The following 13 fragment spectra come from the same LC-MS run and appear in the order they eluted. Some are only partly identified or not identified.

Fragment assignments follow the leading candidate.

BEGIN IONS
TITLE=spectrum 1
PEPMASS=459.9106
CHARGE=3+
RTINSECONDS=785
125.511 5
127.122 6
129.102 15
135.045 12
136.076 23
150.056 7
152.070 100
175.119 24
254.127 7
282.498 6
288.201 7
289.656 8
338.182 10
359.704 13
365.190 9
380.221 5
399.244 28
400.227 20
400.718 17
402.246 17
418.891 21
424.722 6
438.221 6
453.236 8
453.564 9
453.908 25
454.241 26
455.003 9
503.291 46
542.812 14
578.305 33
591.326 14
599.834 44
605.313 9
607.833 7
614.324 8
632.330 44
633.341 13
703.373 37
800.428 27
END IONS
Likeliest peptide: unassigned

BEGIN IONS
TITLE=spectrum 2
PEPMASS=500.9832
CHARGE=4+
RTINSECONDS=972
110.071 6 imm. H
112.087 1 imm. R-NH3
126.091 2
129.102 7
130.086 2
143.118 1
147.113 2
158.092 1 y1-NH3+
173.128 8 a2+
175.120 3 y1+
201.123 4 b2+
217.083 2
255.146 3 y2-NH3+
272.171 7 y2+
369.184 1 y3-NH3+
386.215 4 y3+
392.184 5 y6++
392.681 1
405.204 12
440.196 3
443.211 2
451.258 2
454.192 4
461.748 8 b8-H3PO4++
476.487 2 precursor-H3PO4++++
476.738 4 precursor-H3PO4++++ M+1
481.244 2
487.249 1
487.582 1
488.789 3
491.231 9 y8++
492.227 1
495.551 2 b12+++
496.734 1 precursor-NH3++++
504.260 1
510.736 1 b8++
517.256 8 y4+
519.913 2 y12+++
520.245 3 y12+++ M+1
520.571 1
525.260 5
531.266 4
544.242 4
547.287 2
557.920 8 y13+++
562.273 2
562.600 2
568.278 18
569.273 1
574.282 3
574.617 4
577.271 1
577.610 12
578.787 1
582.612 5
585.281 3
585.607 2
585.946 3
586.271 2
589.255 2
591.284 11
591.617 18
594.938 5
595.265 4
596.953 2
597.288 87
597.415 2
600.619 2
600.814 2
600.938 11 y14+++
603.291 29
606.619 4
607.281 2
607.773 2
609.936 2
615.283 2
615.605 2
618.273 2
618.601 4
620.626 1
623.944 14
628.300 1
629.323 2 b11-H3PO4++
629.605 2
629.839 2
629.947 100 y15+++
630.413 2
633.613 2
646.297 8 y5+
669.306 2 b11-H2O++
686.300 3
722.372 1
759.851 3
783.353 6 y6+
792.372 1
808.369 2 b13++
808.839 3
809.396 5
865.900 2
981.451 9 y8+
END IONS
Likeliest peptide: ISENPRRS[Phospho]PTHEMNPR
Confidence in the match: 0.85
Alternative assignments: nothing close
PTMs: phosphorylation on S8 | Calculated monoisotopic mass: 1999.9048 Da | Intensity explained: 40% | Bonds covered: 11 of 15 | Taxon: Mus musculus | Order not fixed by the main ion series: P5-S8, P9-T10

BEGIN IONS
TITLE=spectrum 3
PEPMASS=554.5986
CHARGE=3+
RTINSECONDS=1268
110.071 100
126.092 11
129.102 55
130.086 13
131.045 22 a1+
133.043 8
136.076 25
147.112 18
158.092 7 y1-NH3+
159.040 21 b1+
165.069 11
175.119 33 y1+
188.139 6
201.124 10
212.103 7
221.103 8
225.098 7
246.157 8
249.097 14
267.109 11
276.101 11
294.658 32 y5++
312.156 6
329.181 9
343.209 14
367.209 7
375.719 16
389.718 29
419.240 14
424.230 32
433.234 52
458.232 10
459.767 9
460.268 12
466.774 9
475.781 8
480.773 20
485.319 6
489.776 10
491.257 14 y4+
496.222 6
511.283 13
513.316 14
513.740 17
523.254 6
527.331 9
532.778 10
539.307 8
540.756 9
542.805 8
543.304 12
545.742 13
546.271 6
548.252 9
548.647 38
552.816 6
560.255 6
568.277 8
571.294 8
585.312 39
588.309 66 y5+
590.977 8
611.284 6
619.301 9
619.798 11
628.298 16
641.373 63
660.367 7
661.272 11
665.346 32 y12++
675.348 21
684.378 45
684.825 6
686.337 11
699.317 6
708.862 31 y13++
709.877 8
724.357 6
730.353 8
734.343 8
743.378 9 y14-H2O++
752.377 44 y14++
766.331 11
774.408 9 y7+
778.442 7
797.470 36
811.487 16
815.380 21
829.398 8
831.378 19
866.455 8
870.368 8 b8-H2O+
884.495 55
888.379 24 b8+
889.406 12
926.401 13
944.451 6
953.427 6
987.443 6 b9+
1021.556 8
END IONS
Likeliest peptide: [Carbamyl]-DSSGQRVDVSPTSQR
Confidence in the match: 0.90
Alternative assignments: nothing close
PTMs: carbamylation on the N-terminus | Calculated monoisotopic mass: 1660.7765 Da | Intensity explained: 22% | Bonds covered: 8 of 14 | Taxon: Mus musculus | Order not fixed by the main ion series: G4-D8, T12-Q14

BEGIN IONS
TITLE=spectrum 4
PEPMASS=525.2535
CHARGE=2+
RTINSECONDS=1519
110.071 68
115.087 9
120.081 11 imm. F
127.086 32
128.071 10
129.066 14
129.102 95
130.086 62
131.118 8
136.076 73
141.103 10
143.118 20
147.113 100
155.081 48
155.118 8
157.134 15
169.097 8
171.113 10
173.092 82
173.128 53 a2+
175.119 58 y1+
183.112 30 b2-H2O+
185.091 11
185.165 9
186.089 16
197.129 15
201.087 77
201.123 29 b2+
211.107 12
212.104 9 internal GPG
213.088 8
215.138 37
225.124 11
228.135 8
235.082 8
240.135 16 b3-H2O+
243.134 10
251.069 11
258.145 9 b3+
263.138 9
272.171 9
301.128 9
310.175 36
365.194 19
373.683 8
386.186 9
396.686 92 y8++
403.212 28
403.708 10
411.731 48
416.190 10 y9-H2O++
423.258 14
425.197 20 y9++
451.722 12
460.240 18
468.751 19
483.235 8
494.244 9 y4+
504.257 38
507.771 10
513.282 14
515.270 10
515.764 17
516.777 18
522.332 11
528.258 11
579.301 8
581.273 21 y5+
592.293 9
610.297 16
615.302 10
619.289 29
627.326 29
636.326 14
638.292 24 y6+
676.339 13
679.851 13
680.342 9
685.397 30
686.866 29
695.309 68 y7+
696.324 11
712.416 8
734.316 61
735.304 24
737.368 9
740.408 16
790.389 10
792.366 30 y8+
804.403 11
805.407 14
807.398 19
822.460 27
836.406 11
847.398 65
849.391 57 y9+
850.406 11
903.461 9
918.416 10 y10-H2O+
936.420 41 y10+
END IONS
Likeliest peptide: LSGPGGSGS[Formyl]FR
Confidence in the match: 0.65
Alternative assignments: LSGPGGS[Formyl]GSFR [0.20]
The site of the modification is ambiguous.
Taxon: Mus musculus

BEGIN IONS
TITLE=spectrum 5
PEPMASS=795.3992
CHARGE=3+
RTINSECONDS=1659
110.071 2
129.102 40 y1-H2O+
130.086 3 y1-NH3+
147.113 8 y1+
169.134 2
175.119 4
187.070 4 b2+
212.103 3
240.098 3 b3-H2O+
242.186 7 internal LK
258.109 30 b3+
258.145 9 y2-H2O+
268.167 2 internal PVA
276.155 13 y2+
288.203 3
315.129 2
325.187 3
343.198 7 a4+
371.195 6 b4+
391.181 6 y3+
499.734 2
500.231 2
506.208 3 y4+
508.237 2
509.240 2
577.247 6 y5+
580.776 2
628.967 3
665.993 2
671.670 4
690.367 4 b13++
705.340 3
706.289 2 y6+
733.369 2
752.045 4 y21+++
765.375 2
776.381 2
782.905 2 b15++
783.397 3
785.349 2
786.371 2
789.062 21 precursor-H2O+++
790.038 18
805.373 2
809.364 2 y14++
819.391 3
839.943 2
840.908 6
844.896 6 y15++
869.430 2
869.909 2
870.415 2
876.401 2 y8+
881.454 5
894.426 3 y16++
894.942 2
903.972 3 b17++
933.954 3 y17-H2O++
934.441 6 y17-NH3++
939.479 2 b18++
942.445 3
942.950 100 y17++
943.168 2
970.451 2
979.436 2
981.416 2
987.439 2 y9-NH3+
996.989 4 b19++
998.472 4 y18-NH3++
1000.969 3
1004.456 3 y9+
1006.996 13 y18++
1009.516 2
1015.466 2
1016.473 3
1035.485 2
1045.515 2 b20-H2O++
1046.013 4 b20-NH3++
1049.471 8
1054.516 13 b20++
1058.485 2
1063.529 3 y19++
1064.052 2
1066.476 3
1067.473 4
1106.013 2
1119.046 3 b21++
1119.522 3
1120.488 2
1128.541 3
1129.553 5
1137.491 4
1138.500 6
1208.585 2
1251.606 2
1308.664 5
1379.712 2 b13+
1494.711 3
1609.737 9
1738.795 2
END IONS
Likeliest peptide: EGALKPVAVNREDQGLEADDEK with an M+1 precursor
Confidence in the match: 0.99
Alternative assignments: nothing close
PTMs: none | Calculated monoisotopic mass: 2382.1663 Da | Intensity explained: 66% | Bonds covered: 17 of 21 | Order not fixed by the main ion series: V9-D13

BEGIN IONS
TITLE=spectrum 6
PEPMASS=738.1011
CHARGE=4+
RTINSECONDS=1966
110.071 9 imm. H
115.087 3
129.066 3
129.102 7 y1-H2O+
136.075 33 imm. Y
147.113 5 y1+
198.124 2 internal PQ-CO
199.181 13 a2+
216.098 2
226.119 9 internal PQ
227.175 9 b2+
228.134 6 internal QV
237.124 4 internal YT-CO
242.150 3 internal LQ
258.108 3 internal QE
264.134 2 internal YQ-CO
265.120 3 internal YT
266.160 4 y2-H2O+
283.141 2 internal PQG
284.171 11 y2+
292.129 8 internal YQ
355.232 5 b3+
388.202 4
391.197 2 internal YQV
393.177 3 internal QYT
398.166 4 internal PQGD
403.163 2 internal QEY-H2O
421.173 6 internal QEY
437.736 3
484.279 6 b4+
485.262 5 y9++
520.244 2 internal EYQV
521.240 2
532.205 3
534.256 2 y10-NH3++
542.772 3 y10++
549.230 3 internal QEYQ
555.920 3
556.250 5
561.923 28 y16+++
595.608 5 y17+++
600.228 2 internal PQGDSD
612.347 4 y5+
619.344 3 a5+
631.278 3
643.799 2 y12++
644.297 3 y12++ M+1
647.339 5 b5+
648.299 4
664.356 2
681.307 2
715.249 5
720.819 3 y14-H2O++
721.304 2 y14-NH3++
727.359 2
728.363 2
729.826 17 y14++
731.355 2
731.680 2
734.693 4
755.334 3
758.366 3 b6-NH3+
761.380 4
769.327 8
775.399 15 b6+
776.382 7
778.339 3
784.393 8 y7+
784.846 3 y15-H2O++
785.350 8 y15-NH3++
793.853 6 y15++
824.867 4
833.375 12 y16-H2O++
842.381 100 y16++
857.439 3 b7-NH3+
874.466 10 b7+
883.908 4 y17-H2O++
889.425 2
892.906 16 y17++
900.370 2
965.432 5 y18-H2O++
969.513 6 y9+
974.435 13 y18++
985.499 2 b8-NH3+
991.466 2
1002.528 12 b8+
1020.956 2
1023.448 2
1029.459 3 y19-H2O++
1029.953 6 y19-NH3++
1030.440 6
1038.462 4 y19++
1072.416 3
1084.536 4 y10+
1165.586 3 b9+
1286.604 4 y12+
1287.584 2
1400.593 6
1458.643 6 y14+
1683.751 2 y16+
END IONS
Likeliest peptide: ILQEYQVQYTPQGDSDDGKGN[Deamidated]QTVHK
Confidence in the match: 0.95
Alternative assignments: nothing close
PTMs: deamidation on N21 | Calculated monoisotopic mass: 2948.3788 Da | Intensity explained: 82% | Bonds covered: 18 of 25 | Taxon: Mus musculus | Order not fixed by the main ion series: G13-D14, S15-D16, G18-K19, G20-N21, Q22-V24

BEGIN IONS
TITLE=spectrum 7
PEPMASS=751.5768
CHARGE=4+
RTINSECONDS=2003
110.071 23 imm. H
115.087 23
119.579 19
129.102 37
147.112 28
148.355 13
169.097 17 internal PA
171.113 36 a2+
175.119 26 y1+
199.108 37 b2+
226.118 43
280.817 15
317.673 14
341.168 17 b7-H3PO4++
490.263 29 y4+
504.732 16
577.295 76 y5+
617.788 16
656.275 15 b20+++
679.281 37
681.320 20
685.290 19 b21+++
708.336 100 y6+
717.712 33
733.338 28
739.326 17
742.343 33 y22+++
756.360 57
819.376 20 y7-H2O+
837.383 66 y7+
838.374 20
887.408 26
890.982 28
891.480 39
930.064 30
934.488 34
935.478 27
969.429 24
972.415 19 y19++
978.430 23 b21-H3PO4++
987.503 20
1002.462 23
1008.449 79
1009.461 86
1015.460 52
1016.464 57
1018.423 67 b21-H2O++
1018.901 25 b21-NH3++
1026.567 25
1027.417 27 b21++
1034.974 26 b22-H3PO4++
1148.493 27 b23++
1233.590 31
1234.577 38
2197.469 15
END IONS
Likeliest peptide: TPEGRAS[Phospho]PALGSGHHDGSGDSLEMSSLDR
Confidence in the match: 0.80
Alternative assignments: nothing close

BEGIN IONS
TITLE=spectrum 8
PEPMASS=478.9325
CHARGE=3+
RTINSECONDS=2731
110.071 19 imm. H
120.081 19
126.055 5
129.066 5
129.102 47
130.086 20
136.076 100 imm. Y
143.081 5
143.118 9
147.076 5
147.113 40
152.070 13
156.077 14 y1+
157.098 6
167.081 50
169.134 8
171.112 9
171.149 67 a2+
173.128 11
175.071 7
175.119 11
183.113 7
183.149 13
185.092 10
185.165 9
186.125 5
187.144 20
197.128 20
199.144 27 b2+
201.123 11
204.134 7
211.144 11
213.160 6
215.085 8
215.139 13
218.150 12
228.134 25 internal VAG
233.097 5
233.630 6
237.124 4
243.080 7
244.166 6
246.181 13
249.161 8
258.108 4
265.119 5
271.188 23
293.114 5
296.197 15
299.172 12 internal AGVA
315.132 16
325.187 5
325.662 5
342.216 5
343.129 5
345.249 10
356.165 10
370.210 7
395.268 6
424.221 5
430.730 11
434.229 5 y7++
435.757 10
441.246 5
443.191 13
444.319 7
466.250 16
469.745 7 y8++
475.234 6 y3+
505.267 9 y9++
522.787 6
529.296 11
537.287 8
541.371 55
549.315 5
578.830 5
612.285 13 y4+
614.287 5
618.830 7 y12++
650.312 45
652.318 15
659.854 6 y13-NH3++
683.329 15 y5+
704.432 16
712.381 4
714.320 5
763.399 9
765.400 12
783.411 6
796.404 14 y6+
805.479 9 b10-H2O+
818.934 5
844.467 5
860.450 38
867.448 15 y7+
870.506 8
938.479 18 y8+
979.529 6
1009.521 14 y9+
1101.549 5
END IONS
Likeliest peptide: VVAGVAAALAHK[Formyl]YH
Confidence in the match: 0.90
Alternative assignments: nothing close
PTMs: formylation on K12 | Calculated monoisotopic mass: 1433.7779 Da | Intensity explained: 30% | Bonds covered: 9 of 13 | Order not fixed by the main ion series: A3-V5, K12-Y13

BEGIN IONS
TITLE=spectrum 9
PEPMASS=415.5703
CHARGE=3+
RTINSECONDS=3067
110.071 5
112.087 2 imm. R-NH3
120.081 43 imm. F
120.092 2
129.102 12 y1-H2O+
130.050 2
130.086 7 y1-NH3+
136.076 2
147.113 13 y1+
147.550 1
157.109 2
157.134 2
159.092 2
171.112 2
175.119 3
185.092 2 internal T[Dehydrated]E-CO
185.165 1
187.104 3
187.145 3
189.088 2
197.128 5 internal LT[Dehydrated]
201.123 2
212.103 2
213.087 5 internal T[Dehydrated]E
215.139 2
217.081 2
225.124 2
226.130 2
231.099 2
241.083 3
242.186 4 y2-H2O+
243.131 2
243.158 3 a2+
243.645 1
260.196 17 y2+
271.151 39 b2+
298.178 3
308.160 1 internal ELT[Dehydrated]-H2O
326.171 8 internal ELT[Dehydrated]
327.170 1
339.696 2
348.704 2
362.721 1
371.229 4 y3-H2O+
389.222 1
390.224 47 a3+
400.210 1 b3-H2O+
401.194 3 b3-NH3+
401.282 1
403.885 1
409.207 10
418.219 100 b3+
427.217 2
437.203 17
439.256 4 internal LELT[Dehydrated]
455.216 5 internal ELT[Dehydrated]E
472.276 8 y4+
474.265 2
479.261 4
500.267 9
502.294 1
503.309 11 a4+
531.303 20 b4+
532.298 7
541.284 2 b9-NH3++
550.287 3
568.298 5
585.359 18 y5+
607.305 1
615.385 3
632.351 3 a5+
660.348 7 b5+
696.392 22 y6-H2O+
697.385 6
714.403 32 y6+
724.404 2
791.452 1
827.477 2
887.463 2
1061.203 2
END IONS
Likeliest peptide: RNFLELT[Dehydrated]ELK
Confidence in the match: 0.60
Alternative assignments: RNFLELTE[Dehydrated]LK [0.30]
The site of the modification is ambiguous.

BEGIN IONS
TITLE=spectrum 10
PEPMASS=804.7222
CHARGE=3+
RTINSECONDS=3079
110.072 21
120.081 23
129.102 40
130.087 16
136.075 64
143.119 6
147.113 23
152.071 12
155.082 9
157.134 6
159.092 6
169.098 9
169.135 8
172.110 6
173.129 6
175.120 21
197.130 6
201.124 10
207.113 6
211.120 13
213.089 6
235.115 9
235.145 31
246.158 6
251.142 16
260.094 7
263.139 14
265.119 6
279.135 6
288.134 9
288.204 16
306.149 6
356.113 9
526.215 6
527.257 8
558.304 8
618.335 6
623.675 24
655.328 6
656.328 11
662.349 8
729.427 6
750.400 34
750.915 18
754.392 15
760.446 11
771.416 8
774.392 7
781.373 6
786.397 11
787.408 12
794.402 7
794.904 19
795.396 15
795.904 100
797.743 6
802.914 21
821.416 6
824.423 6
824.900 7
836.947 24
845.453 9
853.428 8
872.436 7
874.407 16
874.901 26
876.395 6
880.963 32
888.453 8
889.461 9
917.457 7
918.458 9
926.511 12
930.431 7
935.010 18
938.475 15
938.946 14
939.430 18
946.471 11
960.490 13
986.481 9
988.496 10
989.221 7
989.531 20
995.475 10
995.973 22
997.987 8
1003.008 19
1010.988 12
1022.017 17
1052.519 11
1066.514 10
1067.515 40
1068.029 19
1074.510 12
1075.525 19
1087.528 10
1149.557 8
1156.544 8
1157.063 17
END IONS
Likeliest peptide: no reliable match

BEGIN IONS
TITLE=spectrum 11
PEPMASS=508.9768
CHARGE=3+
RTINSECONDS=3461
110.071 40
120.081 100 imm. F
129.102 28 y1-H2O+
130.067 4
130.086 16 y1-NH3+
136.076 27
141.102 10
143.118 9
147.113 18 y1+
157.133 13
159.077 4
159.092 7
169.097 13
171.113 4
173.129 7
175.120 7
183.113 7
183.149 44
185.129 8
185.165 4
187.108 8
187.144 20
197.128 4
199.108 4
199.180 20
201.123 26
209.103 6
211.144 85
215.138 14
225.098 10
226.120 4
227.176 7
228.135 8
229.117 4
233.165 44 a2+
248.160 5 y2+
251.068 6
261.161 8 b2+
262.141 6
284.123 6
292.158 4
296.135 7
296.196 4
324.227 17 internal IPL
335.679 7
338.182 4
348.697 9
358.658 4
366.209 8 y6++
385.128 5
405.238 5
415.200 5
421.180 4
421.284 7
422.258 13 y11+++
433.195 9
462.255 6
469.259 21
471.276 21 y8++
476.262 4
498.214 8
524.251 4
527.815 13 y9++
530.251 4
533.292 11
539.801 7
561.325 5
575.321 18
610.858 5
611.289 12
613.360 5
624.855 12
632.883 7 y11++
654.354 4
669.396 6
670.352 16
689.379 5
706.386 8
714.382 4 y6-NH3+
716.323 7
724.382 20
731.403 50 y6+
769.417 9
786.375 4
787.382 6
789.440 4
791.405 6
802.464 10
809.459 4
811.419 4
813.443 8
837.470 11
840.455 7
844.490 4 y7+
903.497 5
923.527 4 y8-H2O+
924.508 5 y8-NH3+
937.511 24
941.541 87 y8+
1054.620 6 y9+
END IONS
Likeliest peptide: FIPLIPIPERTTK
Confidence in the match: 0.99
Alternative assignments: nothing close
PTMs: none | Calculated monoisotopic mass: 1523.9076 Da | Intensity explained: 36% | Bonds covered: 7 of 12 | Order not fixed by the main ion series: F1-I2, P3-L4, P8-T11

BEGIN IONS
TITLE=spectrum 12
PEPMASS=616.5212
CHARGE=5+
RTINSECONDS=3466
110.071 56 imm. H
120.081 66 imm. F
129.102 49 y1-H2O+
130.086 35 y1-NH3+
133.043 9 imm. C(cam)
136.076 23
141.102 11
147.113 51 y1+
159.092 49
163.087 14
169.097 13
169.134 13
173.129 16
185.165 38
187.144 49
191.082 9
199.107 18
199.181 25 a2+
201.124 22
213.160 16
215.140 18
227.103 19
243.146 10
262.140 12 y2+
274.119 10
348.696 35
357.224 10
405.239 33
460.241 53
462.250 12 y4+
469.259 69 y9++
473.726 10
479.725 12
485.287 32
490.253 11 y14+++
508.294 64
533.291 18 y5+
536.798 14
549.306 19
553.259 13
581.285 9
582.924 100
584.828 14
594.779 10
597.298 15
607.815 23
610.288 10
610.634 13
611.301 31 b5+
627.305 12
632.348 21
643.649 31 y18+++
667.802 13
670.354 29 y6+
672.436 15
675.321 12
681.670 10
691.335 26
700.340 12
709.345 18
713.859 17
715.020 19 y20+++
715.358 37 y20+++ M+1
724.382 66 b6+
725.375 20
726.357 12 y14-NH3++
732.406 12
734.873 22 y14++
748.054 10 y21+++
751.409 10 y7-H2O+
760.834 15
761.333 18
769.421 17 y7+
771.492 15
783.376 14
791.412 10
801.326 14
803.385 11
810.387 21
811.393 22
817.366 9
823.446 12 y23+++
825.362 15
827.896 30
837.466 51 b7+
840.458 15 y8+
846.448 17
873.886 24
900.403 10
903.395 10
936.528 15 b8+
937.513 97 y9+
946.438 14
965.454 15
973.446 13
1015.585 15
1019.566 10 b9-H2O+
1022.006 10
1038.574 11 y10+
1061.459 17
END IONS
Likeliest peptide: LLSHC[Carbamidomethyl]LLVTLAS[Formyl]HHPADFTPAVHASLDK
Confidence in the match: 0.75
Alternative assignments: LLSHC[Carbamidomethyl]LLVT[Formyl]LASHHPADFTPAVHASLDK [0.10]
The site of the modification is ambiguous.

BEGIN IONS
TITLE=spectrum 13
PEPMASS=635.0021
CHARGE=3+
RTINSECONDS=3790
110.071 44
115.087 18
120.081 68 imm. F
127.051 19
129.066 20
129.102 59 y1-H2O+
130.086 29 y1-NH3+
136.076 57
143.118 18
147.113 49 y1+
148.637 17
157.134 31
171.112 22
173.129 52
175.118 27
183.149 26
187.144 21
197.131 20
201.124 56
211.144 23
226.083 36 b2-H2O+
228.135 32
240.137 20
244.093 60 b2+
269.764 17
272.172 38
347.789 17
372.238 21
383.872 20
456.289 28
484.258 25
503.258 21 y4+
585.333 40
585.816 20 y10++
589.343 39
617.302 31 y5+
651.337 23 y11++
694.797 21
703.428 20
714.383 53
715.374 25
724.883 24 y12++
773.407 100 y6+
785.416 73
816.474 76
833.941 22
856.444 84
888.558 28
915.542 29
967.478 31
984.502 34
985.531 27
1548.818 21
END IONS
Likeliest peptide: ENLPFMNAVLRNPVC[Carbamidomethyl]K with an M+1 precursor
Confidence in the match: 0.90
Alternative assignments: nothing close
PTMs: carbamidomethylation on C15 | Calculated monoisotopic mass: 1900.9652 Da | Intensity explained: 28% | Bonds covered: 8 of 15 | Taxon: Mus musculus | Order not fixed by the main ion series: E1-N2, L3-P4, N7-L10, P13-C15

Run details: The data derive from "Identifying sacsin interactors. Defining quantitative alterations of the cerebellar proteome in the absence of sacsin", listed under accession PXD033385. Organisms in this study: Homo sapiens and Mus musculus. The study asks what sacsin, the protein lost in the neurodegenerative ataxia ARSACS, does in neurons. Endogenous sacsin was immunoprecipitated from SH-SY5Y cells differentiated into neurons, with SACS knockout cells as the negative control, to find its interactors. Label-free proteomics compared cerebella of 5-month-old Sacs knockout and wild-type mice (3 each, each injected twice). Sample conditions: strain: C57BL/6; material: cerebellum; genotype: wild type; extract: whole tissue lysate (8 M urea); method: Orbitrap Exploris 480. The peptides come from proteins digested with trypsin. Fragmentation method: HCD.